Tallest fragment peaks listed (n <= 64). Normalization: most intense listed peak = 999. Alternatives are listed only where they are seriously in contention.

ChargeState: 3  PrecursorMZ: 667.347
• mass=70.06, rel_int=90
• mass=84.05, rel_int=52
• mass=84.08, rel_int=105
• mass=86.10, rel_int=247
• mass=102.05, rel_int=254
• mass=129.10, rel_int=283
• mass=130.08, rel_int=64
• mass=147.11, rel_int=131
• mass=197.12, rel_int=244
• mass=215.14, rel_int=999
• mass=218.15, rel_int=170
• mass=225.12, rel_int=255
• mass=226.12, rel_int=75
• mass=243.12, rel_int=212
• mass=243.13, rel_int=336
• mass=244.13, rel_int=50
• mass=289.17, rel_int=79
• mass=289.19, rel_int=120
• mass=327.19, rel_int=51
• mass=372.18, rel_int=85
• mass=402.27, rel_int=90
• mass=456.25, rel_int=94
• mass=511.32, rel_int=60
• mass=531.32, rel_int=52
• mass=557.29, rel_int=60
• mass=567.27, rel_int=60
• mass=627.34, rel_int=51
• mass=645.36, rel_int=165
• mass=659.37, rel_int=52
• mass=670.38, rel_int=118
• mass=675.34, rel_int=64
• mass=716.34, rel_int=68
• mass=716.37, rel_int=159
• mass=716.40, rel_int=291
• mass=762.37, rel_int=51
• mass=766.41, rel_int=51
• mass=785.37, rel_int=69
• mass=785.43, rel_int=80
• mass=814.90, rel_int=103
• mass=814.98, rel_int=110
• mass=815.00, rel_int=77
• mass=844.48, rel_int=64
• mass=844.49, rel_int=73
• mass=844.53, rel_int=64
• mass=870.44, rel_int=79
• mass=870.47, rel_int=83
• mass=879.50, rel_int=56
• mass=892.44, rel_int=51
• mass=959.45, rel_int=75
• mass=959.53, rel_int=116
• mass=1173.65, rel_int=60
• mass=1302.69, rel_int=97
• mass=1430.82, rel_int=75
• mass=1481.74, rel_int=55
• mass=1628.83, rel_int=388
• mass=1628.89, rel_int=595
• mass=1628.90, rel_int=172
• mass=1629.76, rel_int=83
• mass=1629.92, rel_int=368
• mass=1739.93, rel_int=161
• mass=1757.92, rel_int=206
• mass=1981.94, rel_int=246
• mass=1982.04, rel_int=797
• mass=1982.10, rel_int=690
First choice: ELEPTKETLDKANEIAAK, 99%
Mods: none; Bond coverage: 15 of 17; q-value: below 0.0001; Protein match: Ornithine carbamoyltransferase (arcB, A5VIM0); Species: Limosilactobacillus reuteri; Precursor neutral mass: 1999.019 Da
Fragment matches:
- y1 +K, 147.11
- y2 +A, 218.15
- y3 +A, 289.19
- y4 +I, 402.27
- y5 +E, 531.32
- y6 +N, 645.36
- y7 +A, 716.40
- y8 +K, 844.49
- y9 +D, 959.53
- y11 +TL, 1173.65
- y12 +E, 1302.69
- y13 +K, 1430.82
- y14++ +T, 766.41
- y15 +P, 1628.89
- y16 +E, 1757.92
- y16++, 879.50
- b2 +EL, 243.13
- b3 +E, 372.18
- y1-NH3, 130.08
- y6-H2O, 627.34
- y16-H2O, 1739.93
- y16-H2O++, 870.47
- b2-H2O, 225.12
- a1, 102.05
- a2, 215.14
- int(DK), 244.13
- int(EPTK), 456.25
- int(PTKET), 557.29
- int(PTKETL), 670.38
- imm P, 70.06
- imm E-H2O, 84.05
- imm K-NH3, 84.08
- imm L/I, 86.10
- y15 isotope, 1629.92

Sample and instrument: The study characterizes membrane vesicles shed by Lactobacillus species and compares the protein content of purified vesicles with that of the producing cell pellets. Vesicles and pellets were harvested at 60 h from anaerobic MRS cultures in biological triplicate and analysed by shotgun proteomics. Recorded for this sample: organism: Lactobacillus reuteri; strain: ATCC 23272; material: cell pellet; time: 60 h growth; medium: MRS broth, anaerobic. Cleaved with trypsin. Instrument: TripleTOF 5600.